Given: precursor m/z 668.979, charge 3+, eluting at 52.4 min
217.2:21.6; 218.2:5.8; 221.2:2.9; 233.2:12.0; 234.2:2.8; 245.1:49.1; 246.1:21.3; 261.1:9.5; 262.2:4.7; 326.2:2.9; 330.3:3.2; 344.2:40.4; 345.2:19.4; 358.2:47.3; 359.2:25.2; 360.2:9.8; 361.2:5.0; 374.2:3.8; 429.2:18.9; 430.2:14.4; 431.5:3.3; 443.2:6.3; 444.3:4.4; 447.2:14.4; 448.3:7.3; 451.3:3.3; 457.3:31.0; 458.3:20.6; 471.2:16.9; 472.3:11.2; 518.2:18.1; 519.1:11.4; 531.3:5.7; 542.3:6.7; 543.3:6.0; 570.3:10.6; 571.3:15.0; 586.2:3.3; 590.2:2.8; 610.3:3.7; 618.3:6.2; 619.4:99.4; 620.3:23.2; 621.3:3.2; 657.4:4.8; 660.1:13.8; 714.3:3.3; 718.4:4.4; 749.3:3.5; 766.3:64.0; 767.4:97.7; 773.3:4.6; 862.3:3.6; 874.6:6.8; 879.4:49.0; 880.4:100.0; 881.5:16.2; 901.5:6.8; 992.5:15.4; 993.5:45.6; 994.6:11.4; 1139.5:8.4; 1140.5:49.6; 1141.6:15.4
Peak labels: 531.3 is y5; 660.1 is y6 +E; 773.3 is y7 +I; 874.6 is y8 +T; 879.4 is y15^2; 766.3 is b13^2; 880.4 is b15^2 +LD; 344.2 is y3-NH3; 457.3 is y4-NH3; 221.2 is a2
Peptide matches:
  FTEEDFNTFTIEGLDAR (0.90)
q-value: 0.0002; Source protein: UPF0637 protein YktB (yktB, Q45498); Species: Bacillus subtilis; Measured neutral mass: 2003.915 Da; Stretches of unproven order: F1-T2, E3-F9, L14-D15, A16-R17

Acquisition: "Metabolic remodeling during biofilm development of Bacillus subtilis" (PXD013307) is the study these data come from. This one is from Bacillus subtilis subsp. subtilis NCIB 3610 = ATCC 6051 = DSM 10. Cell pellets lysed in 6 M guanidine HCl with heating, methanol precipitation, reduction/alkylation (TCEP/CAA) in urea, overnight trypsin digestion, Strata-X desalting; peptides analysed by nanoLC-MS/MS on Orbitrap instruments. The sample: strain: NCIB 3610; material: pellicle biofilm cells; time: 28 h. Digested with trypsin. Fragmentation was done with HCD. Fragments were measured at unit resolution, so match them within 0.5 m/z.